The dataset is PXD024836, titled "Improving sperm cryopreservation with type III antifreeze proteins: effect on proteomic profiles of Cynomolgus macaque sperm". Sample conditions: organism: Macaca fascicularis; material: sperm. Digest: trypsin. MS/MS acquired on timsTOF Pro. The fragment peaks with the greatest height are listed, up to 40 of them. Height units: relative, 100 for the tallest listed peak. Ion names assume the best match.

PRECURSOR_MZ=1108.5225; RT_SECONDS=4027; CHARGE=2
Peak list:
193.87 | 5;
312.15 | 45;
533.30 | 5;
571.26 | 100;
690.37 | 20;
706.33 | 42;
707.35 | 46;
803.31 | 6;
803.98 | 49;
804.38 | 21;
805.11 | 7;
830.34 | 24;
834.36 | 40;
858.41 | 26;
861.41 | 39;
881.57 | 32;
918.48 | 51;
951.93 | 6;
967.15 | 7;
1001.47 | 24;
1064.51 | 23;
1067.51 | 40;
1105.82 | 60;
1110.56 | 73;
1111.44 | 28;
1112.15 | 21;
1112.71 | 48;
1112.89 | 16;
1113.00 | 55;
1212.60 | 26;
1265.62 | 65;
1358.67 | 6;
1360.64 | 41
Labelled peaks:
b8 804.38
y7 858.41
y17²⁺ 1001.47
b10 1064.51
y10 1265.62
b12 1358.67
Proposed sequence: TITGSETNFLFFWETHGTK
How sure: 0.90
Modifications: none | Elemental formula: C103H146N24O31 | Monoisotopic mass: 2215.0586 Da | Precursor error: -12.7 ppm | Matched intensity: 15% | Backbone bonds with an ion: 5 of 18 | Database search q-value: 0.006